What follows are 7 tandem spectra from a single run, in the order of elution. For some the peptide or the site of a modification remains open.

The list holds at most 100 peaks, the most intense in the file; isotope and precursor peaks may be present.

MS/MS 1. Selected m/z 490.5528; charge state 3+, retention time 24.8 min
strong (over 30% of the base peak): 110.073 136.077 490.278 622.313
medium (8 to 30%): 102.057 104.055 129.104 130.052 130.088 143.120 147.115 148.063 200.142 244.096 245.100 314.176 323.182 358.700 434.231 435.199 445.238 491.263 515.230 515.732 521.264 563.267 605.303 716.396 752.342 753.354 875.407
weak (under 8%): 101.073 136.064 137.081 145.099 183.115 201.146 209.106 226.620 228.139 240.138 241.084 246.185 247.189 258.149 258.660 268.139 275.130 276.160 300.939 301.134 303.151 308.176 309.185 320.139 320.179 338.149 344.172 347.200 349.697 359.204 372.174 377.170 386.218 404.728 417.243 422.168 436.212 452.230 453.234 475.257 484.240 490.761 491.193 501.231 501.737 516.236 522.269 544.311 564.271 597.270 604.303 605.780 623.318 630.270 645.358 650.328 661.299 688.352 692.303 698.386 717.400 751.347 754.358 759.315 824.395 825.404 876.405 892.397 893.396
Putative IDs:
1. YRDQEEAHYQE isolated at M+2 | 0.75
Neutral mass: 1468.637 Da (M+2 peak)
Interpreted peaks:
148.063  y1
320.179  b2
435.199  b3
563.267  b4
692.303  b5
892.397  b7
515.230  b8++
130.052  y1-H2O
422.168  y3-NH3
630.270  y5-NH3
759.315  y6-NH3
303.151  b2-NH3
338.149  b5-NH3++
372.174  internal AHY
101.073  imm(Q)
102.057  imm(E)
110.073  imm(H)
136.077  imm(Y)
137.081  imm(Y) iso1
515.732  b8++ iso1
516.236  b8++ iso2
564.271  b4 iso1
893.396  b7 iso1

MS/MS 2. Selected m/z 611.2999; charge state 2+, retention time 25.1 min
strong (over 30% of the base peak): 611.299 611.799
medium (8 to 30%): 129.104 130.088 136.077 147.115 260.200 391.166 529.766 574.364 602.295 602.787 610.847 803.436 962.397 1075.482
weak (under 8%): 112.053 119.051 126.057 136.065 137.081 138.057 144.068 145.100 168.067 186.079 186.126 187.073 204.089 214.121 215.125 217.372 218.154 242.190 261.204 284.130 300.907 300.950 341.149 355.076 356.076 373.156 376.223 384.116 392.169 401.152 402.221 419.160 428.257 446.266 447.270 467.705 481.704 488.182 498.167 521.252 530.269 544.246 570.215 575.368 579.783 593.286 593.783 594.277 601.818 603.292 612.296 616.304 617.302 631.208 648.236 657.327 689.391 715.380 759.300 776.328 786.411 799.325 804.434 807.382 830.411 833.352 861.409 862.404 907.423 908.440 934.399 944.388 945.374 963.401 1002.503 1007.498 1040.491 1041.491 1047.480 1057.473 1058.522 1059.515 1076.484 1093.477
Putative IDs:
1. YD(-h2o)GTNDKGELK | 0.35
2. YDGT(-h2o)NDKGELK | 0.35
3. YD(-h2o)GTNDKGEIK | 0.15
Neutral mass: 1220.585 Da
Interpreted peaks for the first candidate:
147.115  y1
260.200  y2
446.266  y4
574.364  y5
689.391  y6
803.436  y7
402.221  y7++
1058.522  y10
529.766  y10++
419.160  b4
648.236  b6
776.328  b7
833.352  b8
962.397  b9
481.704  b9++
1075.482  b10
129.104  y1-H2O
130.088  y1-NH3
242.190  y2-H2O
428.257  y4-H2O
786.411  y7-NH3
1041.491  y10-NH3
521.252  y10-NH3++
401.152  b4-H2O
631.208  b6-NH3
759.300  b7-NH3
944.388  b9-H2O
945.374  b9-NH3
1057.473  b10-H2O
391.166  a4
934.399  a9
602.295  precursor-H2O++
602.787  precursor-NH3++
611.299  precursor++
186.126  internal KG
187.073  internal GE
136.077  imm(Y)
137.081  imm(Y) iso1
261.204  y2 iso1
392.169  a4 iso1
447.270  y4 iso1
530.269  y10++ iso1
575.368  y5 iso1
603.292  precursor-NH3++ iso1
611.799  precursor++ iso1
612.296  precursor++ iso2
804.434  y7 iso1
963.401  b9 iso1
1076.484  b10 iso1

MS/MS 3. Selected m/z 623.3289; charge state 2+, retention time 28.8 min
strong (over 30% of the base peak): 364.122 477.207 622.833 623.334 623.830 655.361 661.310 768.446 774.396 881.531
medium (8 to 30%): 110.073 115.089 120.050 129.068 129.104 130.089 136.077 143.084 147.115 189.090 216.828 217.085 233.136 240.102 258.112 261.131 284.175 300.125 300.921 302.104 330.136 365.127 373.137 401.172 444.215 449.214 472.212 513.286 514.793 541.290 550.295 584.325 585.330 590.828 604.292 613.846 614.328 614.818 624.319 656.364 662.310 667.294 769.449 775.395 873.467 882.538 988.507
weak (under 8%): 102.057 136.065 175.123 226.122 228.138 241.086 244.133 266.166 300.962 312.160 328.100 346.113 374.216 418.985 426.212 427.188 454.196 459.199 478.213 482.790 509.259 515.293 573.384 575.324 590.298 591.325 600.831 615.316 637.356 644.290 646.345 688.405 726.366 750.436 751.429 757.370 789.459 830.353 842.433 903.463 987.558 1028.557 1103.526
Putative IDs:
1. SEM(ox)IIAATQHK isolated at M+1 | 0.99
Bond coverage: 8 of 10; Source protein: Glycine--tRNA ligase beta subunit (glyS, A0A7Z8G3R4); Residues: 504-514; Neutral mass: 1244.643 Da (M+1 peak)
Interpreted peaks:
147.115  y1
284.175  y2
513.286  y4
584.325  y5
655.361  y6
768.446  y7
881.531  y8
514.793  y9++
217.085  b2
364.122  b3
477.207  b4
590.298  b5
129.104  y1-H2O
130.089  y1-NH3
266.166  y2-H2O
637.356  y6-H2O
750.436  y7-H2O
482.790  y9-CH4SO++
300.125  b3-CH4SO
346.113  b3-H2O
459.199  b4-H2O
189.090  a2
449.214  a4
590.828  precursor-CH4SO++
115.089  internal AA-CO
143.084  internal AA
226.122  internal AAT-H2O
233.136  internal M(ox)I-CO
244.133  internal AAT
261.131  internal M(ox)I
374.216  internal M(ox)II
102.057  imm(E)
110.073  imm(H)
365.127  b3 iso1
478.213  b4 iso1
515.293  y9++ iso1
585.330  y5 iso1
591.325  precursor-CH4SO++ iso1
656.364  y6 iso1
769.449  y7 iso1
882.538  y8 iso1

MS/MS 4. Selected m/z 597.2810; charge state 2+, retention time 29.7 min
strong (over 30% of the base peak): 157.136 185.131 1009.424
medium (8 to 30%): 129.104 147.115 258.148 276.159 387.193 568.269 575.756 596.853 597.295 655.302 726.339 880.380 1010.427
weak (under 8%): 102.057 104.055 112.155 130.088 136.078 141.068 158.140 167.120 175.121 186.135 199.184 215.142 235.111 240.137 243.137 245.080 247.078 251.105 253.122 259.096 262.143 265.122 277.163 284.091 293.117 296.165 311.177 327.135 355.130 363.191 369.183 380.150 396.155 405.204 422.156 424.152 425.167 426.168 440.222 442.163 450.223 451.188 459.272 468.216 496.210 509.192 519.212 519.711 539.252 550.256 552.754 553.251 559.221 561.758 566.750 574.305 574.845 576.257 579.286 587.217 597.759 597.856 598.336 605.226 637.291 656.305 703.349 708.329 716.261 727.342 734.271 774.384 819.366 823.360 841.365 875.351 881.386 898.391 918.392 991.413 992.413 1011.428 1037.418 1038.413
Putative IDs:
1. ALE(-h2o)GDASYEEK | 0.55
2. ALEGD(-h2o)ASYEEK | 0.30
These differ only in where the modification sits.
Source protein: Elongation factor Tu (tuf, A0A2R7ZTT3); Residues: 178-188; Neutral mass: 1192.547 Da
Interpreted peaks for the first candidate:
147.115  y1
276.159  y2
405.204  y3
568.269  y4
655.302  y5
726.339  y6
841.365  y7
898.391  y8
1009.424  y9
561.758  y10++
185.131  b2
296.165  b3
468.216  b5
539.252  b6
918.392  b9
129.104  y1-H2O
130.088  y1-NH3
258.148  y2-H2O
387.193  y3-H2O
550.256  y4-H2O
637.291  y5-H2O
708.329  y6-H2O
823.360  y7-H2O
880.380  y8-H2O
991.413  y9-H2O
496.210  y9-H2O++
552.754  y10-H2O++
167.120  b2-H2O
157.136  a2
440.222  a5
251.105  internal SY
259.096  internal EE
265.122  internal YE-CO
284.091  internal E(-h2o)GD
293.117  internal YE
355.130  internal E(-h2o)GDA
380.150  internal SYE
451.188  internal ASYE
509.192  internal SYEE
102.057  imm(E)
136.078  imm(Y)
158.140  a2 iso1
186.135  b2 iso1
277.163  y2 iso1
553.251  y10-H2O++ iso1
656.305  y5 iso1
727.342  y6 iso1
881.386  y8-H2O iso1
992.413  y9-H2O iso1
1010.427  y9 iso1
1011.428  y9 iso2

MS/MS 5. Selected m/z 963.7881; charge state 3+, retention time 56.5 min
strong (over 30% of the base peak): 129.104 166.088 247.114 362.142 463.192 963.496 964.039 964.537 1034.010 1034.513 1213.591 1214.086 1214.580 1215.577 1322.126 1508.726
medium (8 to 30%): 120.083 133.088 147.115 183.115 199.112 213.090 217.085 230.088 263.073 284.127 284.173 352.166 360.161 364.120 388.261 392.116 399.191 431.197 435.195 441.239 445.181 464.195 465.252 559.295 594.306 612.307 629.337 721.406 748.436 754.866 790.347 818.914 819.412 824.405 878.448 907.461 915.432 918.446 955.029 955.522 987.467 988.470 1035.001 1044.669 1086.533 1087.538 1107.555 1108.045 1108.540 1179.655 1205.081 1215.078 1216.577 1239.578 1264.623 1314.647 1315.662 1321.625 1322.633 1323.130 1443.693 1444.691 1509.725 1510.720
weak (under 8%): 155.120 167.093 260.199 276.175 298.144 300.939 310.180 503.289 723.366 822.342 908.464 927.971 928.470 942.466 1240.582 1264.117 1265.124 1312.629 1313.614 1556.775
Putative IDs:
1. VM(ox)DTPDFPDAFKPTASNMGEAFDQLK isolated at M+1 | 0.99
Bond coverage: 15 of 25; Neutral mass: 2888.342 Da (M+1 peak)
Interpreted peaks:
147.115  y1
260.199  y2
388.261  y3
503.289  y4
721.406  y6
907.461  y8
1239.578  y11
1508.726  y14
754.866  y14++
818.914  y15++
927.971  y17++
1034.010  y19++
1107.555  y20++
1213.591  y22++
1264.117  y23++
1321.625  y24++
247.114  b2
362.142  b3
463.192  b4
822.342  b7
129.104  y1-H2O
1205.081  y22-NH3++
1312.629  y24-H2O++
183.115  b2-CH4SO
298.144  b3-CH4SO
399.191  b4-CH4SO
445.181  b4-H2O
435.195  a4
284.127  internal PDA
360.161  internal PDF
364.120  internal M(ox)DT
431.197  internal FPDA
559.295  internal PDAFK
120.083  imm(F)
464.195  b4 iso1
819.412  y15++ iso1
908.464  y8 iso1
928.470  y17++ iso1
1034.513  y19++ iso1
1214.086  y22++ iso1
1214.580  y22++ iso2
1215.078  y22++ iso3
1240.582  y11 iso1
1264.623  y23++ iso1
1265.124  y23++ iso2
1322.126  y24++ iso1
1322.633  y24++ iso2
1323.130  y24++ iso3
1509.725  y14 iso1
1510.720  y14 iso2

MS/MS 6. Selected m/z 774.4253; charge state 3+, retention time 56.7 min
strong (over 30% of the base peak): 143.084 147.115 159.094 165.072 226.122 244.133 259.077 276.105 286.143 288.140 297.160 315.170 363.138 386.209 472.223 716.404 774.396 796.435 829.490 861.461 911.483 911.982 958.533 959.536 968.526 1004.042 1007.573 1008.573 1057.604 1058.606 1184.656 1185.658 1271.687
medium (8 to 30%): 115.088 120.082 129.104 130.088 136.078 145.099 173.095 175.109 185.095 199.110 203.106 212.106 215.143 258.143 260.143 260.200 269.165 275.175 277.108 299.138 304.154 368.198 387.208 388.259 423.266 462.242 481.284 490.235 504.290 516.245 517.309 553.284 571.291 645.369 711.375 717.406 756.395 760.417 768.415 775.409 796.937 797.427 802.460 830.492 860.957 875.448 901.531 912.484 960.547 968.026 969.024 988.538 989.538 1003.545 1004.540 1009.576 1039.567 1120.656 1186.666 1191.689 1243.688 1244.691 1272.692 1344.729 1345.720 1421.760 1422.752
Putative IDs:
1. AATAALTEGIDDALPMKVEYLK isolated at M+1 | 0.99
Bond coverage: 14 of 21; Source protein: Aminotransferase (CKN69_07995, A0A7Z8G448); Residues: 277-298; Neutral mass: 2320.254 Da (M+1 peak)
Interpreted peaks:
147.115  y1
260.200  y2
423.266  y3
1007.573  y8
504.290  y8++
1120.656  y9
1191.689  y10
1421.760  y12
711.375  y12++
796.435  y14++
860.957  y15++
911.483  y16++
968.026  y17++
1003.545  y18++
143.084  b2
244.133  b3
315.170  b4
386.209  b5
129.104  y1-H2O
130.088  y1-NH3
226.122  b3-H2O
297.160  b4-H2O
368.198  b5-H2O
481.284  b6-H2O
115.088  a2
768.415  precursor-NH3+++
286.143  internal GID
136.078  imm(Y)
796.937  y14++ iso1
861.461  y15++ iso1
911.982  y16++ iso1
912.484  y16++ iso2
968.526  y17++ iso1
969.024  y17++ iso2
1004.042  y18++ iso1
1004.540  y18++ iso2
1008.573  y8 iso1
1009.576  y8 iso2
1422.752  y12 iso1

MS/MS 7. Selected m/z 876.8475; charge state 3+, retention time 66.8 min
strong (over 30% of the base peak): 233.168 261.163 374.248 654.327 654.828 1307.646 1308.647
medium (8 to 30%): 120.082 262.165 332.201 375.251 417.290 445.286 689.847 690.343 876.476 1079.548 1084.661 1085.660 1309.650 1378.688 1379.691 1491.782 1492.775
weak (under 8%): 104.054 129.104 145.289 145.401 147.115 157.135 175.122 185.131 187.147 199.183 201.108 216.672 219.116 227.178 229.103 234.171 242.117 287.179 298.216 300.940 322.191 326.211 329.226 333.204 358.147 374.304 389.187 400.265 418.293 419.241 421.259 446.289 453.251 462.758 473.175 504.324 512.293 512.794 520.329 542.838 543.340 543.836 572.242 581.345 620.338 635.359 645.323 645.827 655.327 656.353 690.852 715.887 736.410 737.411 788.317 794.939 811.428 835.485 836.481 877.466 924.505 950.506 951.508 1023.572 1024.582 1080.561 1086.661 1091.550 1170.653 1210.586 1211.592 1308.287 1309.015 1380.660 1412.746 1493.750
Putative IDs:
1. LPNNLQMLVFSATIPQNLKPFLK isolated at M+2 | 0.90
Bond coverage: 7 of 22; Source protein: DEAD-box ATP-dependent RNA helicase CshB (cshB, A0A2R8A1F1); Residues: 176-198; Neutral mass: 2627.521 Da (M+2 peak)
Interpreted peaks:
147.115  y1
504.324  y4
1084.661  y9
542.838  y9++
811.428  b7
924.505  b8
1023.572  b9
1170.653  b10
129.104  y1-H2O
1412.746  b13-NH3
104.054  imm(M)
120.082  imm(F)
543.340  y9++ iso1
543.836  y9++ iso2
1024.582  b9 iso1
1085.660  y9 iso1
1086.661  y9 iso2

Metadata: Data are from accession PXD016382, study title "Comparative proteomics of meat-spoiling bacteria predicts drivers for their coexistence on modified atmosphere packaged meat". Conditions of this sample: material: bacterial cells; medium: meat simulation medium; time: exponential growth phase. Enzyme: trypsin. Which instrument and fragmentation? Q Exactive HF-X and HCD.